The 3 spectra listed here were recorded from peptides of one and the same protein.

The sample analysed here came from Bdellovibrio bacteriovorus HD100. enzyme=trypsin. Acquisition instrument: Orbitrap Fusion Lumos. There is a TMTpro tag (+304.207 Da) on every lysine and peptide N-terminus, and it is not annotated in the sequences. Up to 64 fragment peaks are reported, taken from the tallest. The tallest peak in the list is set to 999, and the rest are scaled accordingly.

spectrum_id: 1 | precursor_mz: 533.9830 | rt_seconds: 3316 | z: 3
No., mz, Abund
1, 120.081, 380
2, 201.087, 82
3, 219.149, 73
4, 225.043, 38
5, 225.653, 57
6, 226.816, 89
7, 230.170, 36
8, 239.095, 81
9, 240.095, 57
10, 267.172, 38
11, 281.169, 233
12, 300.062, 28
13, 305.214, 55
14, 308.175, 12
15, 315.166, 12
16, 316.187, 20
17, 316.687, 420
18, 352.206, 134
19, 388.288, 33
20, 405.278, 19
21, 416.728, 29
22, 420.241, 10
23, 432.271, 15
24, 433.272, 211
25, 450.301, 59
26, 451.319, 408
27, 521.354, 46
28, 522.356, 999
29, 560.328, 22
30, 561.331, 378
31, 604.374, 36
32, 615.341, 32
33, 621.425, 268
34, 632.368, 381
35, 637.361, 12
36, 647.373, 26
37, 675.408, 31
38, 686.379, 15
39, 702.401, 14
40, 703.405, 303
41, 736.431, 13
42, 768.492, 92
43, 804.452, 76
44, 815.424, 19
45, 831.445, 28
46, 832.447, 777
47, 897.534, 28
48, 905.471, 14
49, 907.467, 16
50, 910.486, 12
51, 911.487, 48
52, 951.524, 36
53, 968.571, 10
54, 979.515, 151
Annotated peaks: y1 at 451.319, y2 at 522.356, y3 at 621.425, y4 at 768.492, y5 at 897.534, y6 at 968.571, b1 at 433.272, b2 at 561.331, b3 at 632.368, b4 at 703.405, b5 at 832.447, b6 at 979.515, b3-17 at 615.341, b4-17 at 686.379, b5-17 at 815.424, a1 at 405.278, a3 at 604.374, a4 at 675.408, a5 at 804.452, a6 at 951.524, int AE at 201.087, immonium F at 120.081, intact tag at 305.214
Rank 1: QQAAEFVAK - 99%

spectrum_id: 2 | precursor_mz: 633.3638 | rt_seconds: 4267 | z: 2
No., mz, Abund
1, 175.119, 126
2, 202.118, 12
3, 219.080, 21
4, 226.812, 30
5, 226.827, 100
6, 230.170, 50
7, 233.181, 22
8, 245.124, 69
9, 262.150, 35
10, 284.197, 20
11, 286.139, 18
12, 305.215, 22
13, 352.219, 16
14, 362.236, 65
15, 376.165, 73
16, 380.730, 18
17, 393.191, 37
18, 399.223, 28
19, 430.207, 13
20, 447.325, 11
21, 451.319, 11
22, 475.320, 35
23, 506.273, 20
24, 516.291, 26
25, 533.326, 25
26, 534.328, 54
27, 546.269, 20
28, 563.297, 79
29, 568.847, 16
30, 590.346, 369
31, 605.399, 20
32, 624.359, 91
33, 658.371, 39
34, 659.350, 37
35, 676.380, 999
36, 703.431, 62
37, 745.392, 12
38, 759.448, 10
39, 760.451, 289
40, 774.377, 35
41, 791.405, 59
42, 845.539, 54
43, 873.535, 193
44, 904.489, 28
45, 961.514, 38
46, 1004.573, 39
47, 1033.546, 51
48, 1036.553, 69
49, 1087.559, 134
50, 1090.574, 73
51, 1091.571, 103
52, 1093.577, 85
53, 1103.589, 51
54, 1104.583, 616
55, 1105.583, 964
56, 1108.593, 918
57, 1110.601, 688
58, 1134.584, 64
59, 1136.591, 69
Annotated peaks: y1 at 175.119, y2 at 262.150, y3 at 393.191, y4 at 506.273, y5 at 563.297, y6 at 676.380, y7 at 791.405, y8 at 904.489, b1 at 362.236, b2 at 475.320, b3 at 590.346, b4 at 703.431, b5 at 760.451, b6 at 873.535, b7 at 1004.573, y2-17 at 245.124, y3-17 at 376.165, y5-17 at 546.269, y6-18 at 658.371, y6-17 at 659.350, y7-17 at 774.377, a2 at 447.325, a6 at 845.539, precursor-18^2 at 624.359, int LGL at 284.197, int DLG at 286.139, int IDLG at 399.223, intact tag at 305.215
Rank 1: GIDLGLMSR - 99%

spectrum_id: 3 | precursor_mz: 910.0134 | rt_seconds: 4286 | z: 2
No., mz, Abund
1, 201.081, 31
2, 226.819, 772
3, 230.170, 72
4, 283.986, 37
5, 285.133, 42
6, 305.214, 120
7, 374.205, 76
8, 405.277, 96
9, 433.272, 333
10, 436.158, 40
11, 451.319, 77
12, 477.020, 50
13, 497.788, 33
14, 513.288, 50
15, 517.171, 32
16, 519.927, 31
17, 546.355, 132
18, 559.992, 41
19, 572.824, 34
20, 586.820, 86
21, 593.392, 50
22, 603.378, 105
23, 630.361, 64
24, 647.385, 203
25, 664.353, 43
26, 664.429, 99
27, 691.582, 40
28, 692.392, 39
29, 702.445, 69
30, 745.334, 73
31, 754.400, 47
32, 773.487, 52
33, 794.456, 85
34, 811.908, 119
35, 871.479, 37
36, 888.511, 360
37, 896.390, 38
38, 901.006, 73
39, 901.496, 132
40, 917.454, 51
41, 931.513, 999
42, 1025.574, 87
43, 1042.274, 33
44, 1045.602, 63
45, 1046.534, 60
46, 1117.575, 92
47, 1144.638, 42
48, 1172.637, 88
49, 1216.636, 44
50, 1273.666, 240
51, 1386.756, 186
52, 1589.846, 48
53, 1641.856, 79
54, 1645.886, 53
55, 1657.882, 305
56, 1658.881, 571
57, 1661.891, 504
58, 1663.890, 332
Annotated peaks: y5 at 647.385, y6 at 794.456, y7 at 931.513, y8 at 1046.534, y9 at 1117.575, y10 at 1216.636, y11 at 1273.666, y12 at 1386.756, b1 at 433.272, b2 at 546.355, b3 at 603.378, b4 at 702.445, b5 at 773.487, b6 at 888.511, b7 at 1025.574, b7^2 at 513.288, b8 at 1172.637, b8^2 at 586.820, y5-17 at 630.361, b6-17 at 871.479, a1 at 405.277, a8 at 1144.638, precursor-18^2 at 901.006, precursor-17^2 at 901.496, int HF at 285.133, int PLY at 374.205, intact tag at 305.214
Rank 1: QIGVADHFPLYVR - 99%

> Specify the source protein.
Endonuclease/exonuclease/phosphatase domain-containing protein (Bd2360, Q6MKM8).

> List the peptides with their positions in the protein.
GIDLGLMSR (163-171), QQAAEFVAK (233-241), QIGVADHFPLYVR (351-363).

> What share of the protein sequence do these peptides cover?
The covered part amounts to 31 of 395 residues (8%).